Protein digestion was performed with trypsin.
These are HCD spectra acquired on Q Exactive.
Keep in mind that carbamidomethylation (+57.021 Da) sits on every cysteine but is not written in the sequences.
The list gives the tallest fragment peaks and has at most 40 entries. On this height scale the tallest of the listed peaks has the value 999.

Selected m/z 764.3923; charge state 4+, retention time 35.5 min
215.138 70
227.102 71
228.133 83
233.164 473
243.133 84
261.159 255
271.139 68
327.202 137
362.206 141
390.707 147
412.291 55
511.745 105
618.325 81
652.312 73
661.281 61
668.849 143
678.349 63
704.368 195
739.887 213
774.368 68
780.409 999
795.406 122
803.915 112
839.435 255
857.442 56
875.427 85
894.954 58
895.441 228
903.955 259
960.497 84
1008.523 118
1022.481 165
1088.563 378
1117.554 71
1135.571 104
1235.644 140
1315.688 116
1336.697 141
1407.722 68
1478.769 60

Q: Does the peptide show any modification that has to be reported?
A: Yes, as follows: oxidation on M9.

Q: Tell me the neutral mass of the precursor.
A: 3053.540 Da. Working: subtract the proton mass 1.00728 from the m/z, then multiply by 4.

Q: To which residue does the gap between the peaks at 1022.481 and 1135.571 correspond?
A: The two peaks differ by 113.090; this matches leucine or isoleucine (L/I), residue mass 113.084.

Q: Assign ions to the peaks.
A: 215.138 is internal IT, 227.102 is internal PE, 228.133 is internal GGI, 233.164 is a2, 243.133 is internal LE, 261.159 is b2, 271.139 is internal AQA, 362.206 is b3, 390.707 is y6²⁺, 618.325 is y11²⁺, 661.281 is internal PESTVM[Oxidation], 668.849 is y12²⁺, 704.368 is y13²⁺, 739.887 is y14²⁺, 780.409 is y6, 795.406 is y15-NH3²⁺, 803.915 is y15²⁺, 839.435 is y16²⁺, 857.442 is b8-H2O, 894.954 is y17-H2O²⁺, 895.441 is y7, 903.955 is y17²⁺, 960.497 is y18²⁺, 1008.523 is y8, 1022.481 is b9, 1117.554 is b10-H2O, 1135.571 is b10, 1235.644 is y11, 1336.697 is y12, 1407.722 is y13, 1478.769 is y14

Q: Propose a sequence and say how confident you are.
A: FITPESTVM[Oxidation]LLEAQAATGGIIDPHRNEK
Certainty: secure, 99%